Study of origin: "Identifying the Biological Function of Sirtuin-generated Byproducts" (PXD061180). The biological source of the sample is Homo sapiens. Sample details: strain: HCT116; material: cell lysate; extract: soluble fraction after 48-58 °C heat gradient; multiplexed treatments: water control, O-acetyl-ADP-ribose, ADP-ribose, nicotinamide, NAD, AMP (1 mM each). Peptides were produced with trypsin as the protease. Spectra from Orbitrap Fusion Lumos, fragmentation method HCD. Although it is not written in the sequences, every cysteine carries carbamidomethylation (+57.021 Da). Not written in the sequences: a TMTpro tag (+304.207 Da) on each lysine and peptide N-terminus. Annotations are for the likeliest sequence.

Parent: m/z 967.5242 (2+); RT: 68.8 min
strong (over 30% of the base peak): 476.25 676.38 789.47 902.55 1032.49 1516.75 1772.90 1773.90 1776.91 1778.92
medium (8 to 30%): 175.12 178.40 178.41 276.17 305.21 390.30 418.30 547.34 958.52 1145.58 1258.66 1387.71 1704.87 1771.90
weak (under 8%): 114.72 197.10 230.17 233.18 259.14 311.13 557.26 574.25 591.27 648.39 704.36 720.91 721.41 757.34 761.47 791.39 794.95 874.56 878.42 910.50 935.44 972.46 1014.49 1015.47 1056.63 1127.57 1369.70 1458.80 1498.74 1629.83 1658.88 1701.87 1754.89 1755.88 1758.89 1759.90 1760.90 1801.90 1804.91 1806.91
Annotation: {"175.12": "y(1) +R", "276.17": "y(2) +T", "476.25": "y(4) +AE", "591.27": "y(5) +D", "704.36": "y(6) +I", "791.39": "y(7) +S", "878.42": "y(8) +S", "935.44": "y(9) +G", "1032.49": "y(10) +P", "1145.58": "y(11) +L", "1258.66": "y(12) +L", "1387.71": "y(13) +E", "1516.75": "y(14) +E", "418.30": "b(1) +I", "547.34": "b(2) +E", "676.38": "b(3) +E", "789.47": "b(4) +L", "902.55": "b(5) +L", "1056.63": "b(7) +PG", "1458.80": "b(11)", "1658.88": "b(13) +AE", "259.14": "y(2)-NH3", "574.25": "y(5)-NH3", "1014.49": "y(10)-H2O", "1015.47": "y(10)-NH3", "1127.57": "y(11)-H2O", "1369.70": "y(13)-H2O", "1498.74": "y(14)-H2O", "390.30": "a(1)", "648.39": "a(3)", "761.47": "a(4)", "874.56": "a(5)", "958.52": "prec-H2O²⁺", "557.26": "internal PGSSID", "305.21": "intact tag"}
Sequence: IEELLPGSSIDAETR [very high]
Precursor mass error: +0.5 ppm
Explained intensity: 68%
Backbone bonds with an ion: 13 of 14
Protein: Serpin B9 (SERPINB9, P50453)
Observed mass: 1933.034 Da
Residues whose order the peaks leave open: A12-E13